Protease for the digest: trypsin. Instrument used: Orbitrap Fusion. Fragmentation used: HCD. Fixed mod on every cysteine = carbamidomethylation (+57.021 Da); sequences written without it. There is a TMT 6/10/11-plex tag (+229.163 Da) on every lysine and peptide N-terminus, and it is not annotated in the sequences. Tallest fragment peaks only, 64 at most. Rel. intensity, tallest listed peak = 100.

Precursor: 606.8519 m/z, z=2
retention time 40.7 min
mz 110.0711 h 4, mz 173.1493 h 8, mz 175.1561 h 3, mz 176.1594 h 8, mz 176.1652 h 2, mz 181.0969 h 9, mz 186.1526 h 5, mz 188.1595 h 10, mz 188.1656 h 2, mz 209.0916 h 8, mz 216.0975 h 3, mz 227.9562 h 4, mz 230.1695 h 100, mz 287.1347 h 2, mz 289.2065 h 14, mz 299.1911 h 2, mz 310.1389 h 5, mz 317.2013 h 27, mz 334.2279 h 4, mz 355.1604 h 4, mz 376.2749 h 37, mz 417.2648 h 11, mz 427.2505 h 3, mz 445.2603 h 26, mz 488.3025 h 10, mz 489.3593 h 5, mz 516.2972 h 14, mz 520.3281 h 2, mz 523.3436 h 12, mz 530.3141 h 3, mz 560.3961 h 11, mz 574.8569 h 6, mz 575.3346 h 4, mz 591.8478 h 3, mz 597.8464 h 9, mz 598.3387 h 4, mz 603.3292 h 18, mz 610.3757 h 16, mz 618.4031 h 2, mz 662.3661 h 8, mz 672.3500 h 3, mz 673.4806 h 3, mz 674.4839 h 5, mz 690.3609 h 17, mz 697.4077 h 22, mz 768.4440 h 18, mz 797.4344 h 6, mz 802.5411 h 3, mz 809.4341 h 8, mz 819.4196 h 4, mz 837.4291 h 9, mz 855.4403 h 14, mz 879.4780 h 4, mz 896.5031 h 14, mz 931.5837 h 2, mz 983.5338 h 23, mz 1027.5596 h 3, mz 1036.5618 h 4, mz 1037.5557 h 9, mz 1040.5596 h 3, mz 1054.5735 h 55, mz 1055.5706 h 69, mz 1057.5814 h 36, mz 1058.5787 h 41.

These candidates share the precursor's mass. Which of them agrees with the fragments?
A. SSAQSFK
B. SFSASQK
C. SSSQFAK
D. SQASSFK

SQASSFK, candidate D. How many b and y ions does each candidate match? 8 for A, 4 for B, 4 for C and 12 for D.

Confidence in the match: secure, 99%
Identified fragments:
230.1695 intact tag
287.1347 internal-QAS
289.2065 a1+
317.2013 b1+
376.2749 y1+
417.2648 a2+
427.2505 b2-H2O+
445.2603 b2+
488.3025 a3+
516.2972 b3+
523.3436 y2+
575.3346 a4+
597.8464 prec-H2O++
598.3387 prec-NH3++
603.3292 b4+
610.3757 y3+
662.3661 a5+
672.3500 b5-H2O+
690.3609 b5+
697.4077 y4+
768.4440 y5+
809.4341 a6+
819.4196 b6-H2O+
837.4291 b6+
879.4780 y6-NH3+
896.5031 y6+